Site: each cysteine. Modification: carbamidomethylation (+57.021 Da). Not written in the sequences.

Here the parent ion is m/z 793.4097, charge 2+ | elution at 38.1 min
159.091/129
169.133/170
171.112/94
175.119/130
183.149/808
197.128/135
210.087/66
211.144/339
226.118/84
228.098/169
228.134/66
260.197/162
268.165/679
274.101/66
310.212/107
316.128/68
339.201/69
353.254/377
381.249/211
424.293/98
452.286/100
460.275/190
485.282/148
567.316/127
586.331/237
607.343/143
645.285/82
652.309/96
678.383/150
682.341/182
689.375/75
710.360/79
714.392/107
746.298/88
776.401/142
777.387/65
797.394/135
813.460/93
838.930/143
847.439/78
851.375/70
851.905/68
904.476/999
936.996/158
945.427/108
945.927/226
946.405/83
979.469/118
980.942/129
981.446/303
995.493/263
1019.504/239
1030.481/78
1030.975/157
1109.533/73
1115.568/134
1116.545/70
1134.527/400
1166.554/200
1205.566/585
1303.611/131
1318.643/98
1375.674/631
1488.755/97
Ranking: {"PLGLADDPEAFAELK": "near certain, 99%"}
Mods: none | Formula: C72H112N16O24 | Calculated mass: 1584.8035 Da | Precursor error: +0.8 ppm | Share of listed intensity explained: 58% | Backbone bonds with an ion: 11 of 14 | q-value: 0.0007 | Termini: one end was not made by the enzyme | Stretches of unproven order: P8-E9, A12-E13, L14-K15
Assignments: 904.476 -> y8 | 183.149 -> a2 | 268.165 -> b3 | 1375.674 -> y13 | 1205.566 -> y11 | 1134.527 -> y10 | 353.254 -> a4 | 211.144 -> b2 | 1019.504 -> y9 | 381.249 -> b4 | 460.275 -> y4 | 682.341 -> b7 | 260.197 -> y2 | 678.383 -> y6 | 607.343 -> y5 | 567.316 -> b6 | 979.469 -> b10 | 452.286 -> b5 | 424.293 -> a5 | 1318.643 -> y12 | 1488.755 -> y14 | 171.112 -> int(LG) | 645.285 -> int(PEAFAE)

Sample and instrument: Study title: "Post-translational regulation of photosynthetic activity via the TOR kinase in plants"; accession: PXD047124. Taxonomy: Nicotiana benthamiana. Experimental condition: material: leaf; treatment: AZD-8055 (TOR inhibitor); dose: 10 µM. Peptides were produced with trypsin as the protease. Peptides were fragmented with HCD and the spectra were recorded on Q Exactive.